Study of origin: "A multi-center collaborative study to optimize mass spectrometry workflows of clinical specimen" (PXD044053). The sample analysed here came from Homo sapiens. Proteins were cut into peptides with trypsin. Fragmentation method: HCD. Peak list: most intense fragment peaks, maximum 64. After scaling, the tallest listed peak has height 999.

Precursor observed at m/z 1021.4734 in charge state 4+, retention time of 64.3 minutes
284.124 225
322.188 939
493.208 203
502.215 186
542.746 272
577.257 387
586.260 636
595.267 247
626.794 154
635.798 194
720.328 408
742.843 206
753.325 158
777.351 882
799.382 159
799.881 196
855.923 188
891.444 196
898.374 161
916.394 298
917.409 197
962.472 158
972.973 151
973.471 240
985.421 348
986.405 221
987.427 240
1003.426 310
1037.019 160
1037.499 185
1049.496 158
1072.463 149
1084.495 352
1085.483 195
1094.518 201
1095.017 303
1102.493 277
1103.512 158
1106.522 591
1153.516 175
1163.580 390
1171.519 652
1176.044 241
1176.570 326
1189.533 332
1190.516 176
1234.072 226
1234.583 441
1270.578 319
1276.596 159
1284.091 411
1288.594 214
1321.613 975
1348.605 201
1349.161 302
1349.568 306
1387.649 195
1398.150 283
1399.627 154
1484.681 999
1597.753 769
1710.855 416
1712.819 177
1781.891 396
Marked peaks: 284.124 is internal PGE, 322.188 is y(2), 493.208 is b(9)-H2O^2, 502.215 is b(9)^2, 542.746 is b(10)-H2O^2, 586.260 is b(11)-H2O^2, 595.267 is b(11)^2, 635.798 is b(12)-H2O^2, 720.328 is y(6), 742.843 is y(13)^2, 753.325 is b(7), 777.351 is y(7), 799.382 is y(14)^2, 799.881 is y(14)^2 iso1, 855.923 is y(15)^2, 891.444 is y(16)^2, 898.374 is b(8)-H2O, 916.394 is b(8), 962.472 is y(8), 972.973 is y(17)^2, 973.471 is y(17)^2 iso1, 985.421 is b(9)-H2O, 1003.426 is b(9), 1037.019 is y(18)^2, 1049.496 is y(9), 1084.495 is b(10)-H2O, 1094.518 is y(19)^2, 1095.017 is y(19)^2 iso1, 1102.493 is b(10), 1106.522 is y(10), 1171.519 is b(11)-H2O, 1176.044 is y(20)^2, 1189.533 is b(11), 1234.583 is y(11), 1270.578 is b(12)-H2O, 1284.091 is y(22)^2, 1288.594 is b(12), 1321.613 is y(12), 1348.605 is y(23)^2, 1387.649 is b(13), 1398.150 is y(24)^2, 1484.681 is y(13), 1597.753 is y(14), 1710.855 is y(15), 1781.891 is y(16)
Call: SPHWGSTYSVSVVETDYDQYALLYSQGSK(cam)GPGEDFR, probable, 90%
Modified residues: carbamidomethylation on K29 | Elemental formula: C182H260N46O62 | Monoisotopic mass: 4081.8606 Da | Precursor error: +0.9 ppm | Share of listed intensity explained: 79% | Bonds covered: 24 of 35 | Species: Homo sapiens | Measured neutral mass: 4081.864 Da